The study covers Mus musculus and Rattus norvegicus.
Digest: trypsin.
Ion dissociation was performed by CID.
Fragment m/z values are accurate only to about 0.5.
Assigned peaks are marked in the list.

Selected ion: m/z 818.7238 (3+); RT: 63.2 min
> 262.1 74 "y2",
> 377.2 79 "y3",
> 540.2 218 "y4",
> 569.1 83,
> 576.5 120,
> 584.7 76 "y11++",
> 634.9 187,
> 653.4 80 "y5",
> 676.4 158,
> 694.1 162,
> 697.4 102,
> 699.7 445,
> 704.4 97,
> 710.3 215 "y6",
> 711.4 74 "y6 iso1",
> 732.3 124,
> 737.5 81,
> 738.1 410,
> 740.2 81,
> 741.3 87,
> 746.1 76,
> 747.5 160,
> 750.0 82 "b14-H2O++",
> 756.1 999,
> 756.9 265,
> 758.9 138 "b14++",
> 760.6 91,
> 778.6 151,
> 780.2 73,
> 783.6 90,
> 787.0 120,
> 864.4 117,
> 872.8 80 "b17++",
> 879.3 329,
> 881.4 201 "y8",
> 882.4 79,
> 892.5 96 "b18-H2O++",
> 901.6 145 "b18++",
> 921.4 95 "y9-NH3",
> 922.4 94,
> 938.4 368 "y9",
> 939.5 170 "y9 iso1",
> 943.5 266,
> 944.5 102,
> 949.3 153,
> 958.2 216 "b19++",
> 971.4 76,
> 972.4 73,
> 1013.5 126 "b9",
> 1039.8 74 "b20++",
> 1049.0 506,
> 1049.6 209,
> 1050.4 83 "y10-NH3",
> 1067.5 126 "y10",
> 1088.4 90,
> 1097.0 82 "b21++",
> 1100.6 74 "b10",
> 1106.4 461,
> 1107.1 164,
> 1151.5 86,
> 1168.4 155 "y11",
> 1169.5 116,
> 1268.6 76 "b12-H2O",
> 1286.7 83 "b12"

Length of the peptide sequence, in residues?
It contains 23 residues.

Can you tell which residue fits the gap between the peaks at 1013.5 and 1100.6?
Gap: 87.1 | Match: serine (S) | Residue mass: 87.0

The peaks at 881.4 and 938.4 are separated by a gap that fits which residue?
Peak-to-peak difference 57.0; matches glycine (G), residue mass 57.0.

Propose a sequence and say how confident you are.
SVNLSDHFLSSVTEGGNGLYDSR
ID confidence: 99%
Competing matches: none found

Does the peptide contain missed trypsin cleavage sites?
Count: 0.

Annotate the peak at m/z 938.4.
What appears at m/z 938.4 is y9, namely the last 9 residues (GGNGLYDSR), charge 1+.